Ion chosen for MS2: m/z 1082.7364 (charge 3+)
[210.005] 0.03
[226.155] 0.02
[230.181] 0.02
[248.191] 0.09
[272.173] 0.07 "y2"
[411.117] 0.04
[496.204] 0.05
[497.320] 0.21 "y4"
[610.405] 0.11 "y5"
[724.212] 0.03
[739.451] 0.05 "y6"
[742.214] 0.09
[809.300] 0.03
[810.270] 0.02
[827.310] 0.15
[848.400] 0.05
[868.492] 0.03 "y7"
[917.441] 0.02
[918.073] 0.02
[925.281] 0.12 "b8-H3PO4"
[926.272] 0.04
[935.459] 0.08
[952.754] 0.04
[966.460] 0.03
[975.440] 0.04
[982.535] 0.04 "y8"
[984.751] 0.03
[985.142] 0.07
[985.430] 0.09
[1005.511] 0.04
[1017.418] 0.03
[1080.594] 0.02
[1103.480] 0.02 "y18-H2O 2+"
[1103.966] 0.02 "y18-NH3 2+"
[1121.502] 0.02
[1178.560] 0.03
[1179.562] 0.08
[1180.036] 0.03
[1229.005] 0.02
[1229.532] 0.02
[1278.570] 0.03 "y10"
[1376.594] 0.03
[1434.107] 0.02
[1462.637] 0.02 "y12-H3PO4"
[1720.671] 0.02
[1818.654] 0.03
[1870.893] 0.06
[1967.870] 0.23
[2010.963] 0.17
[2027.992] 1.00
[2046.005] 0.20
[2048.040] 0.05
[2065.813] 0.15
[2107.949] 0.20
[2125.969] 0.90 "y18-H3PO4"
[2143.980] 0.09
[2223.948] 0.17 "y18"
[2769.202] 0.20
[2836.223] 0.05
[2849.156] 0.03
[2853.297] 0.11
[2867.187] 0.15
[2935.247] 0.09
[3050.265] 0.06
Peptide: IS(ph)DSES(ph)EDPPRNQAS(ph)DS(ph)ENEELPKPR (confidence 40%) / IS(ph)DS(ph)ESEDPPRNQAS(ph)DS(ph)ENEELPKPR (confidence 30%) / ISDS(ph)ES(ph)EDPPRNQAS(ph)DS(ph)ENEELPKPR (confidence 15%) / something else (confidence 15%)
Observed mass: 3245.187 Da

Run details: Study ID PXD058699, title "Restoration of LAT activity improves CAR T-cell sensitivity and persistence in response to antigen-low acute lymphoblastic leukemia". Taxon: Homo sapiens. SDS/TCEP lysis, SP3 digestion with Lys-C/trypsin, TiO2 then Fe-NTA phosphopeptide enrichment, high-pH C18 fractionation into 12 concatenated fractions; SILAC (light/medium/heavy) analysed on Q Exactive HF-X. The digesting enzyme was trypsin. Instrument of acquisition: Q Exactive HF-X. Multiply charged fragments may be listed at their singly charged m/z, since the data were charge-deconvoluted.